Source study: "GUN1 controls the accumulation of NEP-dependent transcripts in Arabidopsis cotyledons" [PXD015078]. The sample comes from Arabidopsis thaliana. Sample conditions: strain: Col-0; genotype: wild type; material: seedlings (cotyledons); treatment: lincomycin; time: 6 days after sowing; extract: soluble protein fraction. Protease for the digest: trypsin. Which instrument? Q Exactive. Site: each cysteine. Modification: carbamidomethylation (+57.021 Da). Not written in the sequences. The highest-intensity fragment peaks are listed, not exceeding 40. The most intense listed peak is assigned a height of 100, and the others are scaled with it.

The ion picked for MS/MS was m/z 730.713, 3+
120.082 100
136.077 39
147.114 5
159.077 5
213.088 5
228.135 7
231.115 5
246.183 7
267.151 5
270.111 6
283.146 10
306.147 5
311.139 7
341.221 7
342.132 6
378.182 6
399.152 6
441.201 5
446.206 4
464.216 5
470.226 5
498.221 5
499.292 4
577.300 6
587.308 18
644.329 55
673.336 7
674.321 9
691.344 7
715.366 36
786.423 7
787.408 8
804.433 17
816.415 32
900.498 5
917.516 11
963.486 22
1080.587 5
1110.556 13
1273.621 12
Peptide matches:
1) TGFSAINLIYFFTAGPDEVK	confident
Modifications: none
Elemental formula: C104H152N22O30
Monoisotopic mass: 2189.1045 Da
Protein: Obg-like ATPase 1 (YchF1, Q9SA73)
Taxon: Arabidopsis thaliana
Measured neutral mass: 2189.117 Da
Order not fixed by the main ion series: T1-G2, S4-A5, P16-E18
Ions assigned: Imm-F (120.08), y6 (644.33), Imm-Y (136.08), y7 (715.37), y8 (816.42), y9 (963.49), y5 (587.31), b8 (804.43), y10 (1110.56), y11 (1273.62), b9 (917.52), int(YF-CO) (283.15), b7-NH3 (674.32), b8-NH3 (787.41), b7 (691.34), int(INL) (341.22), y2 (246.18), int(IN) (228.14), b8-H2O (786.42), int(YF) (311.14), b7-H2O (673.34), int(GPD) (270.11), int(PDE) (342.13), int(GPDE) (399.15), b6 (577.30), int(PD) (213.09), b3 (306.15), b5 (464.22), int(PDEV) (441.20), b10 (1080.59), b2 (159.08), y1 (147.11), b5-H2O (446.21)